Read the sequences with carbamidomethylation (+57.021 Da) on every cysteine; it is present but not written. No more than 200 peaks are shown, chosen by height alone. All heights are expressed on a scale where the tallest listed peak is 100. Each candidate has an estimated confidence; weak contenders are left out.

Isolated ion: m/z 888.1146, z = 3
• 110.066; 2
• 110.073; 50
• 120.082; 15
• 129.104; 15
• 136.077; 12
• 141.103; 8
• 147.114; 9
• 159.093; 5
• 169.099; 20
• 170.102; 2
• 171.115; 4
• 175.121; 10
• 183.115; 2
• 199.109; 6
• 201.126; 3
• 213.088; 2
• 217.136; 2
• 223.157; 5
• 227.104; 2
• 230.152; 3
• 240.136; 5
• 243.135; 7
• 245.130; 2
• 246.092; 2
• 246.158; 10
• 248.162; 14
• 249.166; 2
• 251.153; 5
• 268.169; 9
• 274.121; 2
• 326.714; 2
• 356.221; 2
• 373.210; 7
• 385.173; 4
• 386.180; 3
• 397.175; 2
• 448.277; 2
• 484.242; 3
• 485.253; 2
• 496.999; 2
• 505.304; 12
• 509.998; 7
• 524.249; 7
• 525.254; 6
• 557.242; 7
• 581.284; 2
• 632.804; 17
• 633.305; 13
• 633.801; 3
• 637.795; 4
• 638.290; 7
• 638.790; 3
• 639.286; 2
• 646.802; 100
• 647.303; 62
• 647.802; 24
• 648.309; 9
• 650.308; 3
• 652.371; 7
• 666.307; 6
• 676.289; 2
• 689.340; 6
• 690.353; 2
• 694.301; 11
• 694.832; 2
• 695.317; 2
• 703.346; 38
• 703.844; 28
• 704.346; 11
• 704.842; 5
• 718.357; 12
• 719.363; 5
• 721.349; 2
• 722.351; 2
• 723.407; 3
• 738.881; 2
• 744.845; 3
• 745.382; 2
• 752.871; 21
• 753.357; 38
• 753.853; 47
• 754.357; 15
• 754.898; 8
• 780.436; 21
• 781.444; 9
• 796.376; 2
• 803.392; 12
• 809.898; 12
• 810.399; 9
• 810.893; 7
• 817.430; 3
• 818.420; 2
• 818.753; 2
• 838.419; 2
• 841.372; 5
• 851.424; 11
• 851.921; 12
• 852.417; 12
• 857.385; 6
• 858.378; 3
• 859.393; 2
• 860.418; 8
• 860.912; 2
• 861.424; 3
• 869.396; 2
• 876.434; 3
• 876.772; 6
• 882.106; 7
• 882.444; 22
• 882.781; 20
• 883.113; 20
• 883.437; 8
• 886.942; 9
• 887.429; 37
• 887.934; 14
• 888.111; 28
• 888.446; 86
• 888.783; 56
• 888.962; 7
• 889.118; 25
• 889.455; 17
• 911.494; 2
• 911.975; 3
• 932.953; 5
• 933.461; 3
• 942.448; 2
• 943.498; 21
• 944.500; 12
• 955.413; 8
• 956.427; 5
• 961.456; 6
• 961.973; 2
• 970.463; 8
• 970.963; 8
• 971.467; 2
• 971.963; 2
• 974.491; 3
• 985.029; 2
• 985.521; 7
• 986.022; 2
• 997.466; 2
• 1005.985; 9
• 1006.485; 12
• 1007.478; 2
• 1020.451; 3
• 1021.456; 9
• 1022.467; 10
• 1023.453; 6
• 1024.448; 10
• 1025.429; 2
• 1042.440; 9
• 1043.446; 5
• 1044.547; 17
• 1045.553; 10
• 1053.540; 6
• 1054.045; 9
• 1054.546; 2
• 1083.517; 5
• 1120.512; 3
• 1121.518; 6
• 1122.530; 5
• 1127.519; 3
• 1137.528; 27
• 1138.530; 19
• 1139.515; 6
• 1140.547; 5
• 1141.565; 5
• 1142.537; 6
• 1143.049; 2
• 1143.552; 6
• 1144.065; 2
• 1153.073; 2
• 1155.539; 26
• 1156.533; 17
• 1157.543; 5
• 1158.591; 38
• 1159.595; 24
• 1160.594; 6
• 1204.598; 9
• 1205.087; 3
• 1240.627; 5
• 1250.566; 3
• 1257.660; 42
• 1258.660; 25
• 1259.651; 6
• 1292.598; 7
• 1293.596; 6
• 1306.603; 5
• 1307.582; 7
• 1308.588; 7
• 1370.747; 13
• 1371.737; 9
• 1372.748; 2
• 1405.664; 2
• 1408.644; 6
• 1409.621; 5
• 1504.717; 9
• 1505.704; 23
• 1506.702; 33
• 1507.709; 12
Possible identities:
1. [-17.0265]-QVMNTHFNSLHIVNTYGAFGSITK, probability 99%
Molecular formula: C120H180N32O35S; Backbone bonds with an ion: 18 of 23; Organism: Homo sapiens; Observed mass: 2661.322 Da; Residues the ladder does not order: Q1-T5, S21-I22
Peak assignments:
H immonium	110.073
F immonium	120.082
y1-H2O	129.104
Y immonium	136.077
y1	147.114
a2	183.115
int(SL)	201.126
int(LH-CO)	223.157
y2-H2O	230.152
int(MN)	246.092
y2	248.162
y2 13C	249.166
int(LH)	251.153
y4	448.277
y5	505.304
b5	557.242
b11-H2O++	637.795
b11-NH3++	638.290
b11-NH3++ 13C	638.790
b11-NH3++ 13C2	639.286
b11++	646.802
b11++ 13C	647.303
b11++ 13C2	647.802
b11++ 13C3	648.309
y6	652.371
a6	666.307
b6-H2O	676.289
b6	694.301
b12-NH3++	694.832
b12++	703.346
b12++ 13C	703.844
b12++ 13C2	704.346
b12++ 13C3	704.842
y7	723.407
b13++	752.871
y8	780.436
y8 13C	781.444
b14++	809.898
b14++ 13C	810.399
b14++ 13C2	810.893
b7	841.372
b15-H2O++	851.424
b15-H2O++ 13C	851.921
b15-H2O++ 13C2	852.417
b15++	860.418
precursor-H2O+++	882.106
precursor-NH3+++	882.444
precursor-NH3+++ 13C	882.781
precursor-NH3+++ 13C2	883.113
precursor+++	888.111
precursor+++ 13C	888.446
precursor+++ 13C2	888.783
precursor+++ 13C3	889.118
y17++	911.494
b16-H2O++	932.953
b16-H2O++ 13C	933.461
y9	943.498
y9 13C	944.500
b8	955.413
b17-H2O++	961.456
b17++	970.463
b17++ 13C	970.963
b17++ 13C2	971.467
b17++ 13C3	971.963
y18++	985.029
b18-NH3++	997.466
b18++	1005.985
b18++ 13C	1006.485
b9-H2O	1024.448
b9-NH3	1025.429
b9	1042.440
b9 13C	1043.446
y10	1044.547
y10 13C	1045.553
y19++	1053.540
y19++ 13C	1054.045
y19++ 13C2	1054.546
b10-H2O	1137.528
b10-H2O 13C	1138.530
y11-NH3	1141.565
b21-H2O++	1142.537
b21-H2O++ 13C	1143.049
b21-H2O++ 13C2	1143.552
b10	1155.539
b10 13C	1156.533
b10 13C2	1157.543
y11	1158.591
y11 13C	1159.595
y11 13C2	1160.594
y12-NH3	1240.627
y12	1257.660
y12 13C	1258.660
b11	1292.598
b11 13C	1293.596
y13	1370.747
b12	1405.664

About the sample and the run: The sample was taken from Homo sapiens. Proteins were subjected to digestion with trypsin. The peptide ions were fragmented by HCD.